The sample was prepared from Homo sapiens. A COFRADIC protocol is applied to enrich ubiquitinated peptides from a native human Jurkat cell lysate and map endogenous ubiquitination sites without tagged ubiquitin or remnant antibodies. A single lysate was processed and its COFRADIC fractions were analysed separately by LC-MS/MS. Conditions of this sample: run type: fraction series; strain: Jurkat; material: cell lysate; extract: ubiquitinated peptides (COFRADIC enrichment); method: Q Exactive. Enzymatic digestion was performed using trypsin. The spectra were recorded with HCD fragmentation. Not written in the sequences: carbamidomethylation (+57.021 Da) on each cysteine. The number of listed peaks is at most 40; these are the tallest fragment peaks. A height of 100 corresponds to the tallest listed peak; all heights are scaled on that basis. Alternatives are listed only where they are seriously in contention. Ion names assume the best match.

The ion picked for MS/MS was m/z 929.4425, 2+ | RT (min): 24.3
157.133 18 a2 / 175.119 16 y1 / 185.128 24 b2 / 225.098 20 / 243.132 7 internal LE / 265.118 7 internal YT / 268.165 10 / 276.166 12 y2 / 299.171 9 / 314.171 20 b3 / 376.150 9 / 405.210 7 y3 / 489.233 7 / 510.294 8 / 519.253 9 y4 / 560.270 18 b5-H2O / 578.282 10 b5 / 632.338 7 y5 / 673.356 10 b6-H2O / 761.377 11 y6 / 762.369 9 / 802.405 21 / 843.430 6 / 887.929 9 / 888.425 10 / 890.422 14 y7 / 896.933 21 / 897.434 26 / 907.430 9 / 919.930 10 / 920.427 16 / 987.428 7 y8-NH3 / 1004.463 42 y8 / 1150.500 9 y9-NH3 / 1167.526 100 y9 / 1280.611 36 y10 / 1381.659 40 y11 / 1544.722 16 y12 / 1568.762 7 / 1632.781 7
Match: ALEYTIYNQ(+0.98)ELNETR [99%]
Modified residues: deamidation on Q9
Bond coverage: 13 of 14
Organism: Homo sapiens